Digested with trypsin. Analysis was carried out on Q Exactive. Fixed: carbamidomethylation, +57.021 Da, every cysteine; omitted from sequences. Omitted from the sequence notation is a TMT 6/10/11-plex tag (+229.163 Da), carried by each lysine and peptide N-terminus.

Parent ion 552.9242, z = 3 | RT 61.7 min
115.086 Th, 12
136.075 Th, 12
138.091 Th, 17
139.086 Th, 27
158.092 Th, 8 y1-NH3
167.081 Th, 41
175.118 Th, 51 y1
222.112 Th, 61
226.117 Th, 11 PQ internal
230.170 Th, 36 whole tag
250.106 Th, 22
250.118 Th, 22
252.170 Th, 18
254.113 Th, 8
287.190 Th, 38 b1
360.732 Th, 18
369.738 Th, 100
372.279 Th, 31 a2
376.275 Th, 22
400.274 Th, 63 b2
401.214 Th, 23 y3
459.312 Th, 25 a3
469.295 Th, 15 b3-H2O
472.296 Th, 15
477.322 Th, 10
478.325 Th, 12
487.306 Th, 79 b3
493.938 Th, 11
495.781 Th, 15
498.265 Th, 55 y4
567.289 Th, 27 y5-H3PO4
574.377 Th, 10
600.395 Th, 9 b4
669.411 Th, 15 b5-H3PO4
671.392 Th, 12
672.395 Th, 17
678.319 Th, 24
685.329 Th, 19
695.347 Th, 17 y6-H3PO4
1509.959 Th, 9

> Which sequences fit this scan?
GLSLS(ph)PQS(ph)PPER
Match confidence: confident, 99%

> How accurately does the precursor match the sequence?
The calculated m/z equals 552.9247; accordingly, the error equals -1.0 ppm.

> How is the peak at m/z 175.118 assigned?
You are looking at y1 at m/z 175.118, which corresponds to the last residue (R), charge 1+.